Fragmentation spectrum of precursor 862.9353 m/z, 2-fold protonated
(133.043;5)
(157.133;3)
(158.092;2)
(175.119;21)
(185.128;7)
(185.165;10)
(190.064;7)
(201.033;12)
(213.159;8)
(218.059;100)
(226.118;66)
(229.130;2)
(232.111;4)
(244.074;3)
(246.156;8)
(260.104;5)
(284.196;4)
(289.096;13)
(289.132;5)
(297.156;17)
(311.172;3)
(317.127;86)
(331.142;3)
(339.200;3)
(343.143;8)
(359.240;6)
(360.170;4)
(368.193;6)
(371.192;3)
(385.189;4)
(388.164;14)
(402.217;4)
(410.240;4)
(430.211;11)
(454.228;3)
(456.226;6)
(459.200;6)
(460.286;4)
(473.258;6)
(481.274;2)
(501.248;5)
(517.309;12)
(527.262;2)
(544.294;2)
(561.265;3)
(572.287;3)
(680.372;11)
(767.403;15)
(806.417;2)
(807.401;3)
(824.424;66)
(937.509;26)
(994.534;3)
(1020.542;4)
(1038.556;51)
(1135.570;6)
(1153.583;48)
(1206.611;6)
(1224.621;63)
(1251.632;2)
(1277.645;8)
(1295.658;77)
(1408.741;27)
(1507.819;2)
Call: GC(cam)VIAADTLGSYGTLAR
Assignment confidence: secure, 99%
Modified residues: carbamidomethylation on C2
Formula: C73H121N21O25S
Calculated mass: 1723.8563 Da
Precursor error: -0.2 ppm
Intensity explained: 79%
Precursor neutral mass: 1723.856 Da
Order not shown by the fragments: G1-C2
Ions assigned:
  175.119 y1
  246.156 y2
  359.240 y3
  460.286 y4
  517.309 y5
  680.372 y6
  767.403 y7
  824.424 y8
  937.509 y9
  1038.556 y10
  1153.583 y11
  1224.621 y12
  1295.658 y13
  1408.741 y14
  1507.819 y15
  218.059 b2
  317.127 b3
  430.211 b4
  501.248 b5
  572.287 b6
  158.092 y1-NH3
  229.130 y2-NH3
  806.417 y8-H2O
  807.401 y8-NH3
  1020.542 y10-H2O
  1135.570 y11-H2O
  1206.611 y12-H2O
  1277.645 y13-H2O
  190.064 a2
  289.132 a3
  402.217 a4
  544.294 a6
  157.133 internal IA-CO
  185.128 internal IA
  185.165 internal VI-CO
  213.159 internal VI
  232.111 internal C(cam)V-CO
  260.104 internal C(cam)V
  284.196 internal VIA
  371.192 internal IAAD
  133.043 imm C(cam)

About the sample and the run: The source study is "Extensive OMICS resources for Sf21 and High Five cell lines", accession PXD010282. Species listed for the study: Spodoptera frugiperda and Trichoplusia ni. Conditions of this sample: strain: Sf21; material: cells; extract: tryptic peptides, high pH reversed-phase prefractionated; method: MaxQuant Andromeda peak list, HCD FTMS. Digestion protease: trypsin. Multiply charged fragments may be listed at their singly charged m/z, since the data were charge-deconvoluted.